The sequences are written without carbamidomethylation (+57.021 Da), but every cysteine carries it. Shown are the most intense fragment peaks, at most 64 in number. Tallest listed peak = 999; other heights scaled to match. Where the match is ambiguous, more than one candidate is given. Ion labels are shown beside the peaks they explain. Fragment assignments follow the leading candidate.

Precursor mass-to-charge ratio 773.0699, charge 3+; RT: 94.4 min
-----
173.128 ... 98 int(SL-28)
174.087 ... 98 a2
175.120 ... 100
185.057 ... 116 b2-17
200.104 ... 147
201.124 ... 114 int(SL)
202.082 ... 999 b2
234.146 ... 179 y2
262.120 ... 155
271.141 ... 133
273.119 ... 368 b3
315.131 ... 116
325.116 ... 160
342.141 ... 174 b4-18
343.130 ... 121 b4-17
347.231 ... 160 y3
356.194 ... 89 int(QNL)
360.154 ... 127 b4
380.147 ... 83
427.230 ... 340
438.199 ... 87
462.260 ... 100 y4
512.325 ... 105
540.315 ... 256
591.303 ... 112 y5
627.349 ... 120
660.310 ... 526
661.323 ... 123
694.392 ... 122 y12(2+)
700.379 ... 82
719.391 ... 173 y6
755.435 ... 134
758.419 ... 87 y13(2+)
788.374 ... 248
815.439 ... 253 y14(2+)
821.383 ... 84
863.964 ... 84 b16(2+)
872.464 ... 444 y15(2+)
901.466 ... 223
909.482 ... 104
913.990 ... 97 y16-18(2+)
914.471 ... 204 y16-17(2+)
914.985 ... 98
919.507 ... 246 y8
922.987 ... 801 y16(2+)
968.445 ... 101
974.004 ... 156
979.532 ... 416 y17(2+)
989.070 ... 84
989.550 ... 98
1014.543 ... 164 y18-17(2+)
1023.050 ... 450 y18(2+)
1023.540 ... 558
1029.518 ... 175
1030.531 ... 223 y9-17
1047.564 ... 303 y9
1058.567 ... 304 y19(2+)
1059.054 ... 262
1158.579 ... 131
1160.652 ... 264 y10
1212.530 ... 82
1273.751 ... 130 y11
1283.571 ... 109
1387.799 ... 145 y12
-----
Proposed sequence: SNASLTNNQNLIQSLKEDLSK [99%]
Modifications: none | Chemical formula: C96H165N29O37 | Calculated monoisotopic mass: 2316.1921 Da | Precursor mass error: -1.8 ppm | Explained intensity: 60% | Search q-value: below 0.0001 | Residues whose order the peaks leave open: S1-N2, S14-L15, S20-K21

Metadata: In terms of species, the sample is from Cricetulus griseus. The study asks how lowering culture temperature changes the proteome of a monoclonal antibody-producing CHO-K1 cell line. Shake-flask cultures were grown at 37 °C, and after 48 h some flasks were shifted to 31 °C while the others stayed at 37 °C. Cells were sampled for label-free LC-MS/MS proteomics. Conditions of this sample: strain: CHO-K1 (monoclonal antibody producing); material: cells; medium: SFM-II; treatment: 37 °C (no shift). Enzymatic digestion was performed using trypsin. Instrument = Orbitrap Eclipse; fragmentation = HCD.